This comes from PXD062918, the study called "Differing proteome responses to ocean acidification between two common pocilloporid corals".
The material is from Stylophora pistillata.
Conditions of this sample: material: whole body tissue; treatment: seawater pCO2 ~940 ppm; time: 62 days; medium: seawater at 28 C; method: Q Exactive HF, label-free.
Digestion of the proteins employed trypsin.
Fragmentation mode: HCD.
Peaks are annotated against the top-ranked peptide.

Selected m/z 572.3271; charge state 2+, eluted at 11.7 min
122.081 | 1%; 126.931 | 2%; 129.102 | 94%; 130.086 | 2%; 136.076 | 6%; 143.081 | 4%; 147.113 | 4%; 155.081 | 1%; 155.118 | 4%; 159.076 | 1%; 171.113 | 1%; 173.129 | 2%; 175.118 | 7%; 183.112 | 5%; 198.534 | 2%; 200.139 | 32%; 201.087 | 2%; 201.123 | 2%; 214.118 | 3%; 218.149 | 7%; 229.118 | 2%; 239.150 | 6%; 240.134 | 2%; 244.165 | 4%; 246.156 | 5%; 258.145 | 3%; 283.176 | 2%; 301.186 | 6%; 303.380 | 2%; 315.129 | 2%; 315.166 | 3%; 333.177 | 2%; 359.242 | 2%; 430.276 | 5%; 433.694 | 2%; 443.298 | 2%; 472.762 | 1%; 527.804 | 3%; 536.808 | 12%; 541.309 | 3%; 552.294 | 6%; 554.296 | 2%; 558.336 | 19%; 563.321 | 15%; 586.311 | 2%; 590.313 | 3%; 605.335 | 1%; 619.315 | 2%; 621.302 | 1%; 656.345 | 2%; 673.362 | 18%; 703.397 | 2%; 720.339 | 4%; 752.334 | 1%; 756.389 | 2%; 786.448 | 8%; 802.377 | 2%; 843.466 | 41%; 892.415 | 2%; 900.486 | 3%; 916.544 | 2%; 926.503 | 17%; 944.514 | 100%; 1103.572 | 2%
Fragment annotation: y1 +R at 175.12, y2 +A at 246.16, y3 +I at 359.24, y4 +A at 430.28, y5 +Q at 558.34, y6 +D at 673.36, y7 +L at 786.45, y8 +G at 843.47, y9 +T at 944.51, y9²⁺ at 472.76, y10²⁺ +K at 536.81, b2 +AK at 200.14, b3 +T at 301.19, y5-NH3 at 541.31, y9-H2O at 926.50, y10-H2O²⁺ at 527.80, b2-NH3 at 183.11, b3-H2O at 283.18, p-H2O²⁺ at 563.32, internal TG at 159.08, internal GL at 171.11, internal LD-CO at 201.12, internal LD at 229.12, internal DQA at 315.13
Rank 1: AKTGLDQAIAR
Estimated confidence: 0.99
Chemical formula: C48H86N16O16 | Monoisotopic mass: 1142.6408 Da | Intensity explained: 61% | Order taken from the database: none